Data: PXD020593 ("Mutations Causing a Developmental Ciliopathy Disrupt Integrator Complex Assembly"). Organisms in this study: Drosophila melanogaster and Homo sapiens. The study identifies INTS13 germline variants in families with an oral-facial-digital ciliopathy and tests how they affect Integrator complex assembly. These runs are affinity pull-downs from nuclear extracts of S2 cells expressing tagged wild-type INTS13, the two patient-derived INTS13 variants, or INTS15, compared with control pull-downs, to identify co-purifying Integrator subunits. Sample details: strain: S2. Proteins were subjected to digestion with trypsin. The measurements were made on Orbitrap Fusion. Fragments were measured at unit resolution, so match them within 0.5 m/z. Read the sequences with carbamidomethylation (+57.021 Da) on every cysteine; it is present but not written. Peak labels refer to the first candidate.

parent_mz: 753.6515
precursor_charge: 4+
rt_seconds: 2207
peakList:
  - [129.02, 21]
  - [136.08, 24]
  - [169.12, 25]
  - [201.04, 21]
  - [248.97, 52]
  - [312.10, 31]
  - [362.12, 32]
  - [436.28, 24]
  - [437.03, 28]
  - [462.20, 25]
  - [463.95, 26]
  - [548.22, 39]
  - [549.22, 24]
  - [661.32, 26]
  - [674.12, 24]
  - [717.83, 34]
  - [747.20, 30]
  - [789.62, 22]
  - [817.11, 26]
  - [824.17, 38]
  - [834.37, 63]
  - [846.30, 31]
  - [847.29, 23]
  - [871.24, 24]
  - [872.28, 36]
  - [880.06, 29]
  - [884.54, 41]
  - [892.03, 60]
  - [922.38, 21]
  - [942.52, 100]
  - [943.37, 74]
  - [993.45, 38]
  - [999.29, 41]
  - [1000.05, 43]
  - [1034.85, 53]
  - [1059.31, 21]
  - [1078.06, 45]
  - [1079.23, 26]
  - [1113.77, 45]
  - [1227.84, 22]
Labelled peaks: 834.37: y14^2, 892.03: y15^2, 942.52: y16^2, 999.29: y17^2, 1034.85: y18^2, 1078.06: y19^2, 1113.77: y20^2, 1227.84: y22^2, 884.54: y24^3, 248.97: b2, 362.12: b3, 136.08: imm Y
Call: M[Oxidation]TLPVDIASALTDGVILCHLANYVRPR
Probability correct: 90%
Mods: oxidation on M1; Formula: C132H219N37O39S2; Precursor mass error: +1.2 ppm; Explained intensity: 41%; Bonds covered: 10 of 26; Precursor neutral mass: 3010.577 Da; Stretches of unproven order: M1-T2, P4-V5, D6-I7, G14-R27